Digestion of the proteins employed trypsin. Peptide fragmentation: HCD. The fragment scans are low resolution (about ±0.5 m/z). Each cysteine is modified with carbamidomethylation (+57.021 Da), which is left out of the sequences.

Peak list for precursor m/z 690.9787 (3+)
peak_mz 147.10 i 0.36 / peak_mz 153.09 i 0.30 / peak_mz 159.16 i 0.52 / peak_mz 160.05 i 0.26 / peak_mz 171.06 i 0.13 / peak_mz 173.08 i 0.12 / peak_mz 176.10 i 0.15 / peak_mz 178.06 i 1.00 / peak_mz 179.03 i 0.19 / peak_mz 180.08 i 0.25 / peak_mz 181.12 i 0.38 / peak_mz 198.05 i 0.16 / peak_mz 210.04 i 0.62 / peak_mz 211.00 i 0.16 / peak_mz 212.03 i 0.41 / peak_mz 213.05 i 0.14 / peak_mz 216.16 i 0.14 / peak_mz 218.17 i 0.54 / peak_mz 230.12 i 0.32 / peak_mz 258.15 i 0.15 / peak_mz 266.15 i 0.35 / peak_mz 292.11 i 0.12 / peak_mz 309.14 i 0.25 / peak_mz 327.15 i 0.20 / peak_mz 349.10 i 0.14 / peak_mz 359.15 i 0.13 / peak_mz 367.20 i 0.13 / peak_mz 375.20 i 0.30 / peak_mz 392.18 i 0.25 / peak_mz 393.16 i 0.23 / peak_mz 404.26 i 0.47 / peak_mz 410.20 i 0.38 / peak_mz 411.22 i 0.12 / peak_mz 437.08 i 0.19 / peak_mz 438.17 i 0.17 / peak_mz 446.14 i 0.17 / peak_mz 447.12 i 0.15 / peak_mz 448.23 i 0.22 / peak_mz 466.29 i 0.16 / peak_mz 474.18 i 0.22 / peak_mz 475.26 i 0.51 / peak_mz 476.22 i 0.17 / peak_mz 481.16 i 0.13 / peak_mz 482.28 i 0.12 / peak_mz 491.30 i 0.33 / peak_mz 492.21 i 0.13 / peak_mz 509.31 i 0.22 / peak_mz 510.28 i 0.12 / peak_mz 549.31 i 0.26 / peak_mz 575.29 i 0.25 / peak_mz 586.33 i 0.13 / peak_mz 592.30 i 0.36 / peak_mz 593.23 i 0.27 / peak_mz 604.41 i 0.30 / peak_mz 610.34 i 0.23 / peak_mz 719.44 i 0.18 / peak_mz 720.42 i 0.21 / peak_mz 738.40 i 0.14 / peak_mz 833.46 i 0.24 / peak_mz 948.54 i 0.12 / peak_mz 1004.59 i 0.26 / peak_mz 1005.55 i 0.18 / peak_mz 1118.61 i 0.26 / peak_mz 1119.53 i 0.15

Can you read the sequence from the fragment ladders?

Precursor: m/z 690.9787; charge: 3+; neutral mass: 2069.914 Da.

y ladder, read from the C-terminal end, beginning with water plus a proton (19.018):
y1 147.10: +128.08 = K/Q
y2 218.17: +71.07 = A
y3 404.26: +186.09 = W
y4 475.26: +71.00 = A
y5 604.41: +129.15 = E
y6 719.44: +115.03 = D
y7 833.46: +114.02 = N
y9 1004.59: +171.13 = perhaps G + N (order unknown)
y10 1118.61: +114.02 = N
Whole peptide (MH+) minus the last y ion: 952.31 = a gap, left open

Here is the b series, read from the N-terminus and starting from a proton (1.007):
b ion 181.12: +180.11 = a gap, left open
b ion 309.14: +128.02 = K/Q
b ion 410.20: +101.06 = T
b ion 509.31: +99.11 = V
b ion 738.40: +229.09 = perhaps D + N, or K/Q + T (order unknown)

From b 738.40, y 1118.61 and the neutral mass: 214.92 = perhaps K/Q + S, or N + T (order unknown)

What the steps support is [180.11 Da](K/Q)TV[229.09 Da][214.92 Da]N[171.13 Da]NDEAWA(K/Q); they leave the rest open.

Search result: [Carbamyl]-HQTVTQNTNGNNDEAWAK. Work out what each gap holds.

Gap 180.11 -> [Carbamyl]-H (180.065)
Gap 229.09 -> TQ (229.106)
Gap 214.92 -> NT (215.091)
Gap 171.13 -> GN (171.064)
Total: 2069.915 Da calculated, 2069.914 Da from the precursor.

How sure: highly likely, 90%
Interpreted peaks:
147.10  y1
153.09  a1
159.16  Imm-W
181.12  b1
218.17  y2
292.11  b2-NH3
309.14  b2
392.18  b3-H2O
404.26  y3
410.20  b3
411.22  b3 M+1
475.26  y4
476.22  y4 M+1
491.30  b4-H2O
509.31  b4
586.33  y5-H2O
592.30  b5-H2O
604.41  y5
610.34  b5 or y11++
719.44  y6
720.42  b6-H2O
738.40  b6
833.46  y7
1004.59  y9
1005.55  y9 M+1
1118.61  y10
1119.53  y10 M+1